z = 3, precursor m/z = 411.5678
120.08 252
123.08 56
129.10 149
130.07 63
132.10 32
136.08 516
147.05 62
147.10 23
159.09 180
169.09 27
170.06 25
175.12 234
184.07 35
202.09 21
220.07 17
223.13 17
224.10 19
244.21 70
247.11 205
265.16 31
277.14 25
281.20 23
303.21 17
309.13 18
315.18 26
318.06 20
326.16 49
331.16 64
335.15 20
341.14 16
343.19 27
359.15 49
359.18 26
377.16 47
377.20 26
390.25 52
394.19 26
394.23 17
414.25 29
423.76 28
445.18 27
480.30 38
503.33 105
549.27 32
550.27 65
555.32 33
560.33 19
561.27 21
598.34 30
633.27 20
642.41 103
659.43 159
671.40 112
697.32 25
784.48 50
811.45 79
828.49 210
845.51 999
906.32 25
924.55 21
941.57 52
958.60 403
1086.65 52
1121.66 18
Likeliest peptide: [Gln->pyro-Glu]-QYIWRLSKR [99%]
Molecular formula: C58H89N17O13; Monoisotopic mass: 1231.6826 Da; Cleavages seen: 8 of 8; Taxon: Homo sapiens; Observed mass: 1231.682 Da
Fragment annotation: 136.08 is immonium Y | 159.09 is immonium W | 175.12 is y1 | 247.11 is a2 | 303.21 is y2 | 343.19 is int(WR) | 390.25 is y3 | 414.25 is y6-H2O 2+ | 503.33 is y4 | 642.41 is y5-NH3 | 659.43 is y5 | 828.49 is y6-NH3 | 845.51 is y6 | 941.57 is y7-NH3 | 958.60 is y7 | 1121.66 is y8

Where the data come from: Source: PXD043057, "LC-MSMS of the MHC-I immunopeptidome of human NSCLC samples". The sample originates from Homo sapiens. Recorded for this sample: material: lung tumor tissue; clinical group: non-small cell lung carcinoma; extract: MHC class I immunoprecipitation (W6/32), eluted peptides. The analysis was done without digesting the sample with a protease. The experiment used orbitrap as its mass spectrometer.